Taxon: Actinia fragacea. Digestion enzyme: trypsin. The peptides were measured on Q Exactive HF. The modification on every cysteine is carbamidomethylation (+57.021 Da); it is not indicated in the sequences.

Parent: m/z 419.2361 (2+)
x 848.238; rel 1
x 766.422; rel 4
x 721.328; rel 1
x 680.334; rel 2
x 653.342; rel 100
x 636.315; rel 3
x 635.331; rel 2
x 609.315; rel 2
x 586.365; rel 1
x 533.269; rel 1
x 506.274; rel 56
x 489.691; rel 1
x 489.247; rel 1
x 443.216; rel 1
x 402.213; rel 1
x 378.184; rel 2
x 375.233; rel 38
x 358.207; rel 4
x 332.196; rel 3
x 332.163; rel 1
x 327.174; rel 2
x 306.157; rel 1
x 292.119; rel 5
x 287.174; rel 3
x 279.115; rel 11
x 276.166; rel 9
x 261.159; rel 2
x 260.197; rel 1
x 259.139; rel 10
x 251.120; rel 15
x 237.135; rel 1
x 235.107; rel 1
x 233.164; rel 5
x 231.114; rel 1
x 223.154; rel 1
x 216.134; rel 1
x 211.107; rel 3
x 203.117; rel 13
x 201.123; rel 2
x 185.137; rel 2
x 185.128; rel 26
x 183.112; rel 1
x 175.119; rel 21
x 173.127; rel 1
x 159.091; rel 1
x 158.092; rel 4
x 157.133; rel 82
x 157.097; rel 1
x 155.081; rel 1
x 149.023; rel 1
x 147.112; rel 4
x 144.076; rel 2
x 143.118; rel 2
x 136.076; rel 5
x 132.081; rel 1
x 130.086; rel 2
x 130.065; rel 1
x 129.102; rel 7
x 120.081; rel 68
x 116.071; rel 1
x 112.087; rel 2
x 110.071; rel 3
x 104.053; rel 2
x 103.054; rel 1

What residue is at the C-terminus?
Residue: arginine (R).

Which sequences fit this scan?
ALFMVTR (prob. 99%)

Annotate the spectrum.
653.342 y5, 157.133 a2, 120.081 immonium F, 506.274 y4, 375.233 y3, 185.128 b2, 175.119 y1, 251.120 internal FM-CO, 279.115 internal FM, 259.139 y2-NH3, 276.166 y2, 233.164 internal LF-CO, 358.207 y3-NH3, 158.092 y1-NH3, 766.422 y6, 332.196 b3, 636.315 y5-NH3, 378.184 internal FMV, 201.123 internal VT, 104.053 immonium M, 261.159 internal LF, 112.087 immonium R-NH3, 327.174 y5++, 635.331 y5-H2O, 231.114 internal MV, 489.247 y4-NH3, 332.163 internal MVT, 183.112 internal VT-H2O, 173.127 internal VT-CO

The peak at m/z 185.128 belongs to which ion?
The ion observed at m/z 185.128 is b2. It represents the first 2 residues (AL), charge 1+.